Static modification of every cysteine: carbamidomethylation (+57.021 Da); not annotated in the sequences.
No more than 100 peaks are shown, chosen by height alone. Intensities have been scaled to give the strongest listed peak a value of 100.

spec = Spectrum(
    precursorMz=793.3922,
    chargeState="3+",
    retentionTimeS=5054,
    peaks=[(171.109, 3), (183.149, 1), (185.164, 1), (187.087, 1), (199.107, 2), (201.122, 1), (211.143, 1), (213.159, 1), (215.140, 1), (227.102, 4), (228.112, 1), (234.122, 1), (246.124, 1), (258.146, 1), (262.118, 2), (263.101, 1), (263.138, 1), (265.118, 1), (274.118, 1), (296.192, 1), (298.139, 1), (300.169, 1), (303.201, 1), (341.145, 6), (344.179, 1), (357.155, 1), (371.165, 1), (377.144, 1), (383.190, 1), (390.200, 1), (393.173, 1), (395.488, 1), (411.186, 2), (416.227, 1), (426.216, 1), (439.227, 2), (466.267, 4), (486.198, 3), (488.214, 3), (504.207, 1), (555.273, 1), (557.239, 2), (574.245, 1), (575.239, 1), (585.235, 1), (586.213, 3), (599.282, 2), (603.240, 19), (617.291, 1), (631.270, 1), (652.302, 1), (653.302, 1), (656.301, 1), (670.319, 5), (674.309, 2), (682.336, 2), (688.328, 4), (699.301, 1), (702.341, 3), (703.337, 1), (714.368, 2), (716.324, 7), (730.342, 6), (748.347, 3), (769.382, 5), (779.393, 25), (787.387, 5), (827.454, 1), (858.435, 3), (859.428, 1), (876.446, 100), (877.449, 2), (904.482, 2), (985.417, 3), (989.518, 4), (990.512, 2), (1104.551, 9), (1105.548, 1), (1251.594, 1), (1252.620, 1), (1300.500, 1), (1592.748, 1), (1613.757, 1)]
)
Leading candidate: AVSWTELPENFDLPPSEYGVK (highly likely, 90%)
Molecular formula: C110H160N24O35
Calculated monoisotopic mass: 2377.1478 Da
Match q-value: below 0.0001
Precursor neutral mass: 2377.155 Da
Peaks accounted for:
171.109: b2
183.149: int. LP-CO
199.107: int. PE-CO
211.143: int. LP
227.102: int. PE
234.122: int. NF-CO
246.124: int. SW-CO
258.146: b3
262.118: int. NF
263.101: int. FD
274.118: int. SW
303.201: y3
341.145: int. PEN
344.179: int. TEL
377.144: int. NFD
390.200: y7²⁺
411.186: int. PPSE
426.216: b4-H2O
466.267: y4
488.214: int. PENF
504.207: int. SWTE
574.245: int. PPSEY
603.240: int. PENFD
631.270: int. PPSEYG
656.301: b6-H2O
674.309: b6
682.336: y6
716.324: int. PENFDL
769.382: b7-H2O
779.393: y7
787.387: b7
858.435: y8-H2O
876.446: y8
877.449: y8 13C
989.518: y9
1104.551: y10
1105.548: y10 13C
1251.594: y11

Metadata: organism=Sordaria macrospora. Sample details: strain: R19027 (wild type); genotype: wild type; genome: PRJNA391581; material: mycelium; time: 7 days; medium: BMM liquid medium; method: trypsin digestion, pH 8. Proteolysis was carried out with trypsin.